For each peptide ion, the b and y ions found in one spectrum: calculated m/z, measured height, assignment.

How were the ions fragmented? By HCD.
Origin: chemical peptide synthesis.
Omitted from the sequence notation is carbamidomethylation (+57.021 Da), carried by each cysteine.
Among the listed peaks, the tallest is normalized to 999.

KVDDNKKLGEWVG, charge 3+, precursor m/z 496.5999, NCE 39
m/z 175.108, Int. 999 (y2)
m/z 228.171, Int. 391 (b2)
m/z 343.198, Int. 408 (b3)
m/z 350.685, Int. 31 (b6^2)
m/z 414.732, Int. 521 (b7^2)
m/z 458.225, Int. 832 (b4)
m/z 471.274, Int. 106 (b8^2)
m/z 490.230, Int. 76 (y4)
m/z 499.785, Int. 108 (b9^2)
m/z 564.306, Int. 444 (b10^2)
m/z 572.267, Int. 244 (b5)
m/z 657.346, Int. 378 (b11^2)
m/z 680.349, Int. 32 (y12^2)
m/z 700.362, Int. 467 (b6)
m/z 828.457, Int. 233 (b7)
m/z 941.541, Int. 117 (b8)
m/z 998.563, Int. 35 (b9)
m/z 1127.605, Int. 118 (b10)

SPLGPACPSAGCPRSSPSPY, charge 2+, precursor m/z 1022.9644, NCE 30
m/z 185.092, Int. 171 (b2)
m/z 279.134, Int. 368 (y2)
m/z 298.176, Int. 105 (b3)
m/z 355.198, Int. 187 (b4)
m/z 366.166, Int. 23 (y3)
m/z 452.250, Int. 25 (b5)
m/z 463.219, Int. 65 (y4)
m/z 523.287, Int. 145 (b6)
m/z 550.251, Int. 16 (y5)
m/z 681.809, Int. 77 (y13^2)
m/z 683.318, Int. 285 (b7)
m/z 761.824, Int. 104 (y14^2)
m/z 791.859, Int. 22 (b16^2)
m/z 793.384, Int. 15 (y7)
m/z 840.385, Int. 10 (b17^2)
m/z 845.869, Int. 246 (y16^2)
m/z 867.403, Int. 14 (b9)
m/z 874.380, Int. 272 (y17^2)
m/z 883.901, Int. 52 (b18^2)
m/z 890.437, Int. 187 (y8)
m/z 930.922, Int. 58 (y18^2)
m/z 938.440, Int. 24 (b10)
m/z 979.448, Int. 108 (y19^2)
m/z 995.461, Int. 19 (b11)
m/z 1050.467, Int. 43 (y9)
m/z 1107.489, Int. 213 (y10)
m/z 1155.492, Int. 25 (b12)
m/z 1178.526, Int. 87 (y11)
m/z 1265.558, Int. 58 (y12)
m/z 1362.611, Int. 999 (y13)
m/z 1522.641, Int. 153 (y14)
m/z 1582.710, Int. 24 (b16)
m/z 1593.678, Int. 39 (y15)
m/z 1690.731, Int. 83 (y16)
m/z 1747.753, Int. 64 (y17)
m/z 1766.795, Int. 11 (b18)
m/z 1860.837, Int. 21 (y18)

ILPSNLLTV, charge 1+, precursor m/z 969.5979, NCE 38
m/z 219.134, Int. 130 (y2)
m/z 227.175, Int. 360 (b2)
m/z 324.228, Int. 32 (b3)
m/z 525.303, Int. 999 (b5)
m/z 638.387, Int. 141 (b6)
m/z 743.430, Int. 41 (y7)

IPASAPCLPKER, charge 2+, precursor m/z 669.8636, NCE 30
m/z 175.119, Int. 84 (y1)
m/z 211.144, Int. 127 (b2)
m/z 282.181, Int. 87 (b3)
m/z 440.250, Int. 132 (b5)
m/z 450.242, Int. 127 (y7^2)
m/z 529.309, Int. 100 (y4)
m/z 564.795, Int. 28 (y10^2)
m/z 613.322, Int. 955 (y11^2)
m/z 899.477, Int. 999 (y7)
m/z 970.514, Int. 105 (y8)
m/z 1057.546, Int. 202 (y9)
m/z 1128.583, Int. 285 (y10)
m/z 1225.636, Int. 38 (y11)

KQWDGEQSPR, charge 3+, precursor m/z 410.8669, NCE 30
m/z 136.589, Int. 88 (y2^2)
m/z 175.119, Int. 520 (y1)
m/z 180.106, Int. 28 (y3^2)
m/z 222.124, Int. 94 (b3^2)
m/z 244.135, Int. 18 (y4^2)
m/z 257.161, Int. 135 (b2)
m/z 272.172, Int. 651 (y2)
m/z 359.204, Int. 979 (y3)
m/z 443.240, Int. 159 (b3)
m/z 487.262, Int. 999 (y4)
m/z 558.267, Int. 246 (b4)
m/z 615.289, Int. 340 (b5)
m/z 616.305, Int. 151 (y5)
m/z 673.326, Int. 26 (y6)
m/z 744.331, Int. 209 (b6)
m/z 788.353, Int. 22 (y7)

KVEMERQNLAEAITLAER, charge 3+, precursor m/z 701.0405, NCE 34
m/z 175.119, Int. 999 (y1)
m/z 304.162, Int. 97 (y2)
m/z 375.199, Int. 69 (y3)
m/z 451.232, Int. 67 (b7^2)
m/z 488.283, Int. 114 (y4)
m/z 508.253, Int. 103 (b8^2)
m/z 564.795, Int. 88 (b9^2)
m/z 589.330, Int. 370 (y5)
m/z 600.314, Int. 114 (b10^2)
m/z 664.835, Int. 123 (b11^2)
m/z 702.414, Int. 179 (y6)
m/z 773.452, Int. 251 (y7)
m/z 807.419, Int. 106 (b14^2)
m/z 807.434, Int. 106 (y14^2)
m/z 872.954, Int. 222 (y15^2)
m/z 902.494, Int. 250 (y8)
m/z 937.475, Int. 842 (y16^2)
m/z 973.531, Int. 192 (y9)
m/z 987.010, Int. 537 (y17^2)
m/z 1015.499, Int. 92 (b8)

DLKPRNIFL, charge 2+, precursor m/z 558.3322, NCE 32
m/z 132.102, Int. 59 (y1)
m/z 229.118, Int. 41 (b2)
m/z 279.170, Int. 91 (y2)
m/z 362.709, Int. 36 (b6^2)
m/z 419.251, Int. 86 (b7^2)
m/z 444.277, Int. 184 (y7^2)
m/z 500.819, Int. 49 (y8^2)
m/z 724.410, Int. 50 (b6)
m/z 759.451, Int. 999 (y6)
m/z 837.494, Int. 112 (b7)
m/z 887.546, Int. 197 (y7)
m/z 984.562, Int. 46 (b8)

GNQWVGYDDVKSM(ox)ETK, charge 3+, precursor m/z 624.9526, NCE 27
m/z 147.113, Int. 31 (y1)
m/z 172.072, Int. 123 (b2)
m/z 248.160, Int. 74 (y2)
m/z 300.130, Int. 160 (b3)
m/z 370.186, Int. 15 (y6^2)
m/z 377.203, Int. 5 (y3)
m/z 419.721, Int. 79 (y7^2)
m/z 477.234, Int. 28 (y8^2)
m/z 486.210, Int. 74 (b4)
m/z 524.238, Int. 17 (y4)
m/z 534.747, Int. 70 (y9^2)
m/z 585.278, Int. 40 (b5)
m/z 611.271, Int. 78 (y5)
m/z 616.279, Int. 89 (y10^2)
m/z 644.790, Int. 999 (y11^2)
m/z 694.324, Int. 817 (y12^2)
m/z 739.365, Int. 61 (y6)
m/z 787.364, Int. 440 (y13^2)
m/z 805.363, Int. 4 (b7)
m/z 838.434, Int. 37 (y7)
m/z 851.393, Int. 58 (y14^2)
m/z 953.461, Int. 26 (y8)
m/z 1068.488, Int. 37 (y9)
m/z 1231.551, Int. 10 (y10)
m/z 1288.573, Int. 54 (y11)
m/z 1387.641, Int. 8 (y12)